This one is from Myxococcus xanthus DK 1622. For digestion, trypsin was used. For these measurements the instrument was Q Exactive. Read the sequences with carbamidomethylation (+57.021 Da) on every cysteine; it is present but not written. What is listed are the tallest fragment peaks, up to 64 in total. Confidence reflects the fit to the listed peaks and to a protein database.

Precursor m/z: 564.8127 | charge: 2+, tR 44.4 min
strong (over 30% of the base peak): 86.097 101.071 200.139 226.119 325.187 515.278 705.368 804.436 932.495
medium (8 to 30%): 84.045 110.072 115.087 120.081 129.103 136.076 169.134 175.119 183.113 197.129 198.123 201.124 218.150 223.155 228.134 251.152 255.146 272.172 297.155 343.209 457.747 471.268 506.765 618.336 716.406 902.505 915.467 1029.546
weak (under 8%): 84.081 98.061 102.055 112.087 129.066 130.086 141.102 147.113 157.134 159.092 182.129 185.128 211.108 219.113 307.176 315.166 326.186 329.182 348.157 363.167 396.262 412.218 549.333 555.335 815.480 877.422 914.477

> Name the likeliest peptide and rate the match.
VPQVSFQAPR (99%)

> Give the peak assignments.
y1 = 175.119 | y2 = 272.172 | y3 = 343.209 | y4 = 471.268 | y5 = 618.336 | y6 = 705.368 | y7 = 804.436 | y8 = 932.495 | y9 = 1029.546 | y9(2+) = 515.278 | b2 = 197.129 | b3 = 325.187 | y2-NH3 = 255.146 | y3-NH3 = 326.186 | y8-H2O = 914.477 | y8-NH3 = 915.467 | y8-H2O(2+) = 457.747 | y9-NH3(2+) = 506.765 | b3-H2O = 307.176 | a2 = 169.134 | internal PQ-CO = 198.123 | internal QV-CO = 200.139 | internal PQ = 226.119 | internal QV = 228.134 | internal QAP = 297.155 | internal QVS = 315.166 | internal SFQ = 363.167 | internal PQVS = 412.218 | Q-NH3 immonium = 84.045 | Q immonium = 101.071 | R-NH3 immonium = 112.087 | F immonium = 120.081

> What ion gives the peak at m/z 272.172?
At m/z 272.172 the ion is y2, which denotes the last 2 residues (PR), charge 1+.

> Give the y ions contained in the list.
y1, y2, y3, y4, y5, y6, y7, y8 and y9.